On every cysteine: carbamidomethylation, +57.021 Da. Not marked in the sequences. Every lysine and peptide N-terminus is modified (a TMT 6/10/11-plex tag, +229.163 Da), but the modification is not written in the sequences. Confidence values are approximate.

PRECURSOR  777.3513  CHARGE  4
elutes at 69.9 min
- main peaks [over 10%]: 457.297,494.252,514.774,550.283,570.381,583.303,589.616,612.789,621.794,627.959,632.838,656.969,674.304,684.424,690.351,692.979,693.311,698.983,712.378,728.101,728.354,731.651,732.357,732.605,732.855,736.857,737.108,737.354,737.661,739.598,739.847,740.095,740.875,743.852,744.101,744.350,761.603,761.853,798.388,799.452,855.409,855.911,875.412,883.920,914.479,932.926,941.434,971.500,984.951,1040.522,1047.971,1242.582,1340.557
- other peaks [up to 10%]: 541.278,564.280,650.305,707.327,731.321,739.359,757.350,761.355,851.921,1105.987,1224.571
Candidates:
1) NILNDDGS[+79.9663]SDGNDTDVHSM[+15.9949]FDRK (0.80)
2) NILNDDGSS[+79.9663]DGNDTDVHSM[+15.9949]FDRK (0.15)
The doubt is over which residue is modified.
Peak identities (best match): 457.30 b_2 | 494.25 y_10^3 | 514.77 y_6^2 | 570.38 b_3 | 583.30 y_7^2 | 589.62 y_13^3 | 627.96 y_14^3 | 632.84 y_8^2 | 656.97 y_15^3 | 684.42 b_4 | 690.35 y_9^2 | 732.36 y_10-NH3^2 | 740.88 y_10^2 | 761.36 parent-CH4SO^4 | 761.60 parent-CH4SO^4 13C | 761.85 parent-CH4SO^4 13C2 | 798.39 y_11^2 | 799.45 b_5 | 851.92 y_13-CH4SO^2 | 855.41 y_12^2 | 855.91 y_12^2 13C | 875.41 y_13-NH3^2 | 883.92 y_13^2 | 914.48 b_6 | 932.93 y_14-NH3^2 | 941.43 y_14^2 | 971.50 b_7 | 984.95 y_15^2 | 1040.52 b_8-H3PO4 | 1047.97 y_17-H3PO4^2 | 1242.58 b_10-H3PO4 | 1340.56 b_10

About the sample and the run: Sample source (organism): Plasmodium falciparum 3D7. Recorded for this sample: strain: 3D7 DiCre PP7-HA:loxP; material: schizonts (saponin-lysed parasite pellet); medium: RPMI 1640 with Albumax II in human erythrocytes; extract: SMOAC phosphopeptide enrichment, basic reversed-phase fractionation; tmt channels: vehicle (DMSO) vs rapamycin-induced PP7 disruption, 5 each; fraction: fraction 4. Proteins were proteolysed with trypsin. Acquisition: CID on Orbitrap Eclipse.